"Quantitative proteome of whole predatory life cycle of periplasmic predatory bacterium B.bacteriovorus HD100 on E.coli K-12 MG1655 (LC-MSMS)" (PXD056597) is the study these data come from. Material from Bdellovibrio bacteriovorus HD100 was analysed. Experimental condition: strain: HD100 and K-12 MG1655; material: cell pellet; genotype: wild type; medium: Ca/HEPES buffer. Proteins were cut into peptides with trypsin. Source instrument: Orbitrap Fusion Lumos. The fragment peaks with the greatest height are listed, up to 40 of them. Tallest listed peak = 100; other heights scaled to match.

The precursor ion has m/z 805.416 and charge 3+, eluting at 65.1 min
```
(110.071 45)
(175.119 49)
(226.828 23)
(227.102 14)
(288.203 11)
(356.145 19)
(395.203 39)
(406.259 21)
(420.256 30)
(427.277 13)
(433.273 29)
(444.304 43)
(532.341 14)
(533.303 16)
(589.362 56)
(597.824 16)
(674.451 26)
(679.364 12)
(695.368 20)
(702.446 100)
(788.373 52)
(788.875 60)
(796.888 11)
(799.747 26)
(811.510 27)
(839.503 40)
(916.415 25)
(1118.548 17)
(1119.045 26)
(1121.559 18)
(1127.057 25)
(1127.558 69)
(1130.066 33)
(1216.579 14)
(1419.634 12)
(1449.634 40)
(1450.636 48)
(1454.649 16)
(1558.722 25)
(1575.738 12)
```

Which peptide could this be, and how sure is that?
[TMTpro]-QVGLHPEEYSFYTDLRR
Estimated confidence: almost certain, 99%

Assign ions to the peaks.
110.071: immonium H; 175.119: y1; 227.102: internal PE; 356.145: internal PEE; 420.256: b5++; 427.277: y3-NH3; 433.273: b1; 444.304: y3; 532.341: b2; 533.303: b7++; 589.362: b3; 597.824: b8++; 674.451: a4; 702.446: b4; 788.373: y12++; 788.875: y12++ isotope; 799.747: p-NH3+++; 811.510: a5; 839.503: b5; 1558.722: y12-NH3; 1575.738: y12

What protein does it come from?
Asparagine--tRNA ligase (asnS, Q6MP15), residues 457 to 473.

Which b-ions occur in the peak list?
b1, b2, b3, b4, b5, b7 and b8.

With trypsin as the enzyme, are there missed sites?
1; cleavage was missed after R16.